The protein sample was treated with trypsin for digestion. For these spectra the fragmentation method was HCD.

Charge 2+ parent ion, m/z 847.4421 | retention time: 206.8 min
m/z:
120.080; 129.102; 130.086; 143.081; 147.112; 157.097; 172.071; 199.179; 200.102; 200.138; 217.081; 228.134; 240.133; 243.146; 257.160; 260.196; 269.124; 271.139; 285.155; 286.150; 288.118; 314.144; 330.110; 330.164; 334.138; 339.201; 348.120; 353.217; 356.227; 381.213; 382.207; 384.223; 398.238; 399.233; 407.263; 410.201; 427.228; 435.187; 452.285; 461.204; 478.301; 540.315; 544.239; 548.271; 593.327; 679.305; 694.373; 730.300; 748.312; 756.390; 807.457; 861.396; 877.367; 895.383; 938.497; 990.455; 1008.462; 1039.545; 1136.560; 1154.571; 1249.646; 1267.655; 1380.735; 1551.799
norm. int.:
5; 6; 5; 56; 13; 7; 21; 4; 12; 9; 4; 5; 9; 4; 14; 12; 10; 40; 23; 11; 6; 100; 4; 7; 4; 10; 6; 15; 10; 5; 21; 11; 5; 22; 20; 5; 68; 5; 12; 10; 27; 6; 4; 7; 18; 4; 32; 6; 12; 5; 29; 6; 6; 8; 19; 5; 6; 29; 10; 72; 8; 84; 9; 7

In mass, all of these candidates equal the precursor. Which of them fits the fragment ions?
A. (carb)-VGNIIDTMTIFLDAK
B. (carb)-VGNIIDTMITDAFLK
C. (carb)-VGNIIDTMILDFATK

Choice B, (carb)-VGNIIDTMITDAFLK.

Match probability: 99%
Fragment ions:
- y1, 147.112
- y2, 260.196
- y3, 407.263
- y4, 478.301
- y5, 593.327
- y6, 694.373
- y7, 807.457
- y8, 938.497
- y9, 1039.545
- y10, 1154.571
- y11, 1267.655
- y12, 1380.735
- y14, 1551.799
- b1, 143.081
- b2, 200.102
- b3, 314.144
- b4, 427.228
- b5, 540.315
- b7, 756.390
- y1-H2O, 129.102
- y1-NH3, 130.086
- y10-H2O, 1136.560
- y11-H2O, 1249.646
- b4-NH3, 410.201
- a3, 286.150
- a4, 399.233
- GN internal, 172.071
- NI-CO internal, 200.138
- DT internal, 217.081
- NI internal, 228.134
- GNI internal, 285.155
- TDA internal, 288.118
- DTM-H2O internal, 330.110
- IDT internal, 330.164
- DAF internal, 334.138
- DTM internal, 348.120
- GNII internal, 398.238
- TDAF internal, 435.187
- IDTM internal, 461.204
- F immonium, 120.080